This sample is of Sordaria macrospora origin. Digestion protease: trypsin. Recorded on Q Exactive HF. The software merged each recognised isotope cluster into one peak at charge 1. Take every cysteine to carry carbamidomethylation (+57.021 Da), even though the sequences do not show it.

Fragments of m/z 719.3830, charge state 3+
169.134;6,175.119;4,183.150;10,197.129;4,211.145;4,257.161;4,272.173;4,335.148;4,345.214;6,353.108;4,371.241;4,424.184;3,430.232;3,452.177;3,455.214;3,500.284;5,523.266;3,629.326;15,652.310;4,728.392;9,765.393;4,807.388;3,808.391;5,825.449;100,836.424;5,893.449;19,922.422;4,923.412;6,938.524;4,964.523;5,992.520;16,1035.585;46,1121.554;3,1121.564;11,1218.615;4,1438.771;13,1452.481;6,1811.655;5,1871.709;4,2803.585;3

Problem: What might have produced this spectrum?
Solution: DKHAAELAGVEPLPVEEVPR, 0.99

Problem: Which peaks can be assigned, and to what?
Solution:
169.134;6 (internal-PV-CO),175.119;4 (y1+),183.150;10 (internal-PL-CO),197.129;4 (internal-PV),211.145;4 (internal-PL),257.161;4 (?),272.173;4 (y2+),335.148;4 (?),345.214;6 (?),353.108;4 (?),371.241;4 (y3+),424.184;3 (?),430.232;3 (?),452.177;3 (?),455.214;3 (internal-PVEE),500.284;5 (y4+),523.266;3 (b5+),629.326;15 (y5+),652.310;4 (b6+),728.392;9 (y6+),765.393;4 (b7+),807.388;3 (?),808.391;5 (?),825.449;100 (y7+),836.424;5 (b8+),893.449;19 (b9+),922.422;4 (?),923.412;6 (?),938.524;4 (y8+),964.523;5 (a10+),992.520;16 (b10+),1035.585;46 (y9+),1121.554;3 (b11+),1121.564;11 (?),1218.615;4 (b12+),1438.771;13 (?),1452.481;6 (?),1811.655;5 (?),1871.709;4 (?),2803.585;3 (?)

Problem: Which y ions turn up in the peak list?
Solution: y1, y2, y3, y4, y5, y6, y7, y8 and y9.

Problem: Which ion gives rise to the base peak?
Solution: You are looking at y7+ at m/z 825.449, which corresponds to the last 7 residues (PVEEVPR), charge 1+.

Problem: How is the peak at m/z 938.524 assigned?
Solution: The peak at m/z 938.524 is the ion y8+, which here means the last 8 residues (LPVEEVPR), charge 1+.